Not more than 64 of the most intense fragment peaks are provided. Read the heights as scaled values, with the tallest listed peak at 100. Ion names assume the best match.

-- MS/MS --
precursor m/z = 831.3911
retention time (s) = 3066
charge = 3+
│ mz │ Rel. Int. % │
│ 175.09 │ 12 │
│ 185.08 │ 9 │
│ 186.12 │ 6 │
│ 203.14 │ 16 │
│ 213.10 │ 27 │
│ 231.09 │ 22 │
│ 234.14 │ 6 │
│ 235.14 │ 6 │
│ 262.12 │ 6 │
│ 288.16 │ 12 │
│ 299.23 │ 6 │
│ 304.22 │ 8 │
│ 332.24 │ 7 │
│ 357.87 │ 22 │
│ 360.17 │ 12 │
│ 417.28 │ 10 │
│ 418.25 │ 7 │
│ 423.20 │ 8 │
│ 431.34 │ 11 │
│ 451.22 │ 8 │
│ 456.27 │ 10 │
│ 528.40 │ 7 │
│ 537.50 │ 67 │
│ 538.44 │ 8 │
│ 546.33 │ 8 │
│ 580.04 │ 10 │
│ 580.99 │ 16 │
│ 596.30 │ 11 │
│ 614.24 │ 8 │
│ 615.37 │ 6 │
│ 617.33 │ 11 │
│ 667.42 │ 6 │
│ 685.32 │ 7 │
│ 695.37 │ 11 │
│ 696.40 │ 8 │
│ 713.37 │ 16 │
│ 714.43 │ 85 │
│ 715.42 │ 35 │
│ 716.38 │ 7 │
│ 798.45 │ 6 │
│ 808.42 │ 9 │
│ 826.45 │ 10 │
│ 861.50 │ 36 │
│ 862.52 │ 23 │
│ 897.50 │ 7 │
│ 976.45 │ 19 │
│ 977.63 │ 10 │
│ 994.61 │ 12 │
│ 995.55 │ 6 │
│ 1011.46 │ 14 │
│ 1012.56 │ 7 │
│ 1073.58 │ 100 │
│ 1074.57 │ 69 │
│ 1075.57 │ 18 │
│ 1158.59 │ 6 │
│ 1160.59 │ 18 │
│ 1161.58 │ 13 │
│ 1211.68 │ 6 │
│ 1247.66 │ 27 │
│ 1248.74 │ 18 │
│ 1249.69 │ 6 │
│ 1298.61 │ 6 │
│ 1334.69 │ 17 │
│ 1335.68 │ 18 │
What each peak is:
175.09 y1
304.22 y2
417.28 y3
546.33 y4
617.33 y5
714.43 y6
357.87 y6++
861.50 y7
431.34 y7++
976.45 y8
1073.58 y9
537.50 y9++
1160.59 y10
580.99 y10++
1247.66 y11
1334.69 y12
231.09 b2
288.16 b3
451.22 b4
614.24 b5
713.37 b6
826.45 b7
897.50 b8
1011.46 b9
1158.59 b10
213.10 b2-H2O
596.30 b5-H2O
695.37 b6-H2O
808.42 b7-H2O
203.14 a2
423.20 a4
685.32 a6
715.42 y6 13C
862.52 y7 13C
977.63 y8 13C
1074.57 y9 13C
1161.58 y10 13C
1248.74 y11 13C
Assignment: TEGYYVLANFSSSPDFPAELER
Confidence: very strong
Mods: none
Formula: C113H162N26O38
Calculated monoisotopic mass: 2491.1543 Da
Precursor mass error: -1.1 ppm
Explained intensity: 80%
Bonds covered: 20 of 21
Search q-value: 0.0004
From protein: Small ribosomal subunit protein bS6 (rpsF, B8I3W6)
Residues: 56-77
Protein's organism: Ruminiclostridium cellulolyticum
Measured neutral mass: 2491.151 Da
Residues the ladder does not order: T1-E2

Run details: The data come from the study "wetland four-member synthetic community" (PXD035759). The sample: organism: Ruminiclostridium cellulolyticum + Desulfovibrio vulgaris + Methanospirillum hungatei + Methanosaeta concilii; strain: H10 + Hildenborough + JF-1 + GP6; material: cells (quad-culture cell pellet); medium: modified VM medium with 10 g/L cellulose. Enzymatic digestion was performed using trypsin. Recorded with HCD fragmentation (instrument: LTQ Orbitrap Elite). Low-resolution MS/MS; allow 0.5 m/z on fragment masses.